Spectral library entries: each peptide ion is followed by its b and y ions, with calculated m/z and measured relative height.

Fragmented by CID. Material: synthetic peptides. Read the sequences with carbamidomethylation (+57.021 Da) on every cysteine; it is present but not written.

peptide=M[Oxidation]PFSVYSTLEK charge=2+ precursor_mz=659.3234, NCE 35
245.10, 20 (b2)
276.16, 5 (y2)
289.16, 1 (y5 2+)
389.24, 4 (y3)
392.16, 20 (b3)
420.23, 2 (y7 2+)
479.20, 9 (b4)
490.29, 9 (y4)
537.28, 6 (y9 2+)
577.32, 35 (y5)
578.26, 13 (b5)
585.81, 10 (y10 2+)
740.38, 84 (y6)
741.33, 22 (b6)
828.36, 2 (b7)
839.45, 41 (y7)
926.48, 100 (y8)
929.41, 3 (b8)
1042.49, 3 (b9)
1073.55, 60 (y9)
1170.60, 12 (y10)
1171.53, 9 (b10)

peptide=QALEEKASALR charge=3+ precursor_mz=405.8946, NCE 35
175.12, 2 (y1)
180.12, 1 (y3 2+)
200.10, 1 (b2)
223.64, 4 (y4 2+)
259.16, 7 (y5 2+)
288.20, 5 (y2)
313.19, 2 (b3)
323.21, 13 (y6 2+)
350.19, 1 (b6 2+)
359.24, 11 (y3)
387.73, 100 (y7 2+)
429.22, 1 (b8 2+)
442.23, 4 (b4)
446.27, 18 (y4)
452.25, 37 (y8 2+)
508.79, 25 (y9 2+)
517.31, 10 (y5)
544.31, 5 (y10 2+)
571.27, 1 (b5)
645.40, 1 (y6)
699.37, 1 (b6)
774.45, 1 (y7)

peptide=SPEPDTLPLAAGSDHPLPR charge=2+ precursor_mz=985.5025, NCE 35
314.13, 5 (b3)
385.26, 2 (y3)
411.19, 1 (b4)
475.25, 1 (y9 2+)
482.31, 16 (y4)
510.76, 2 (y10 2+)
526.21, 6 (b5)
567.31, 1 (y11 2+)
615.83, 6 (y12 2+)
619.37, 50 (y5)
627.26, 4 (b6)
672.38, 4 (y13 2+)
734.39, 2 (y6)
740.35, 17 (b7)
780.41, 2 (y15 2+)
793.38, 1 (b16 2+)
821.43, 8 (y7)
828.94, 65 (y16 2+)
837.40, 3 (b8)
878.45, 22 (y8)
893.46, 26 (y17 2+)
898.45, 2 (b18 2+)
949.48, 21 (y9)
950.48, 18 (b9)
1020.52, 13 (y10)
1021.52, 8 (b10)
1092.56, 6 (b11)
1133.61, 4 (y11)
1149.58, 2 (b12)
1230.66, 100 (y12)
1236.61, 1 (b13)
1343.74, 6 (y13)
1351.64, 17 (b14)
1444.79, 8 (y14)
1488.70, 9 (b15)
1559.82, 1 (y15)
1585.75, 1 (b16)
1656.87, 4 (y16)
1698.83, 5 (b17)
1785.91, 1 (y17)
1795.89, 1 (b18)